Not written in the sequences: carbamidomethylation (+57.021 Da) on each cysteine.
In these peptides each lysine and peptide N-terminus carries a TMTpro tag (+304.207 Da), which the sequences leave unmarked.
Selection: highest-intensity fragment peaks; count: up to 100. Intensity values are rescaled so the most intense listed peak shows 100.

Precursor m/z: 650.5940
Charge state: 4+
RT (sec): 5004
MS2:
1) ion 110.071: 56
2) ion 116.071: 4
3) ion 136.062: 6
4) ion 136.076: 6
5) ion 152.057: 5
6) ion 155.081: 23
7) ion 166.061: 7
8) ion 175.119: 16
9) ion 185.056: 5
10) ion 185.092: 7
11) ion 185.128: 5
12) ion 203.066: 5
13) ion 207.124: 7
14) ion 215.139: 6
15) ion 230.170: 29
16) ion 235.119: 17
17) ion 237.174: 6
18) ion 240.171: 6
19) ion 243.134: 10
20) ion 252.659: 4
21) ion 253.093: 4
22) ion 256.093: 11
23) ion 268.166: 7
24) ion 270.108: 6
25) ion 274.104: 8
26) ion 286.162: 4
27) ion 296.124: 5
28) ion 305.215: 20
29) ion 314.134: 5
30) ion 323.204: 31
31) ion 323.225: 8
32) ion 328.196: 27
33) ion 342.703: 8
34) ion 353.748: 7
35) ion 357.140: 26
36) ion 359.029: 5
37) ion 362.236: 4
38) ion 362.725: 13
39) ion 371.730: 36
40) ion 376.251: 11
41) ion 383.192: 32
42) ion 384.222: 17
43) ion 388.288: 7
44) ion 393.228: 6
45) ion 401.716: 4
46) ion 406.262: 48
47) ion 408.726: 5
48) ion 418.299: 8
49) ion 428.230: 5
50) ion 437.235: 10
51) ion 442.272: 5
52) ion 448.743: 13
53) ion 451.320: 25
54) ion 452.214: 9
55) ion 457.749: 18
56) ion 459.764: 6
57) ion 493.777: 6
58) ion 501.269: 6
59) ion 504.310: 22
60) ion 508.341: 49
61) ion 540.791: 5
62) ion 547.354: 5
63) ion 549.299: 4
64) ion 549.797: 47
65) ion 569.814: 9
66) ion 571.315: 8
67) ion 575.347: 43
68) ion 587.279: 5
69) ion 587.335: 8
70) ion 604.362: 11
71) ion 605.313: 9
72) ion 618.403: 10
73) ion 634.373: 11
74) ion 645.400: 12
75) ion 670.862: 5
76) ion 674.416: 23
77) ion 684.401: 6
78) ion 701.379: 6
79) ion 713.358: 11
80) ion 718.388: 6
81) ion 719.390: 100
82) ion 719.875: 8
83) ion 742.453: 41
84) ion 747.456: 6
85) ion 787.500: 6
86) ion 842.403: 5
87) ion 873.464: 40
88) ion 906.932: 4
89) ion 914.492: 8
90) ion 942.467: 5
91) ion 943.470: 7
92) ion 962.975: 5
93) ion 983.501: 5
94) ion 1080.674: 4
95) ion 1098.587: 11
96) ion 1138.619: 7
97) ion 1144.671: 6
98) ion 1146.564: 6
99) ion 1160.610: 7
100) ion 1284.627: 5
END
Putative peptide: TPTDPGLDSALEPSGDPHGK (almost certain)
Modifications: only the fixed ones
Molecular formula: C100[13C]14H181N25[15N]4O39
Calculated mass: 2598.3423 Da
Error: +1.8 ppm
Explained intensity: 58%
Bonds covered: 12 of 19
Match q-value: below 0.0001
Source protein: Calmodulin-regulated spectrin-associated protein 1 (CAMSAP1, Q5T5Y3)
Organism: Homo sapiens
Neutral mass: 2598.347 Da
Assignments:
719.390,b4
110.071,imm(H)
508.341,y2
406.262,b1
549.797,y8 2+
742.453,y4
873.464,b6
371.730,y4 2+
383.192,int DPGL
323.204,y3 2+
357.140,int PSGD
451.320,y1
155.081,int PG
305.215,whole tag
457.749,y6 2+
235.119,int PH
645.400,y3
604.362,b3
256.093,int DSA-H2O
1098.587,y8
243.134,int LE
605.313,y9-H2O 2+
274.104,int DSA
207.124,int PH-CO
268.166,int PGL
185.092,int PS
501.269,y7 2+
270.108,int DPG
215.139,int LE-CO
701.379,b4-H2O
670.862,y10 2+
203.066,int DS
314.134,int PTD
185.128,int AL
185.056,int DS-H2O
296.124,int PTD-H2O
540.791,y8-H2O 2+

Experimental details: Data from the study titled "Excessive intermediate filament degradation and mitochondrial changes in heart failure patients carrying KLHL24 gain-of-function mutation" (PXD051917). The sample comes from Homo sapiens. The digestion used trypsin. Acquisition: HCD on Orbitrap Exploris 480.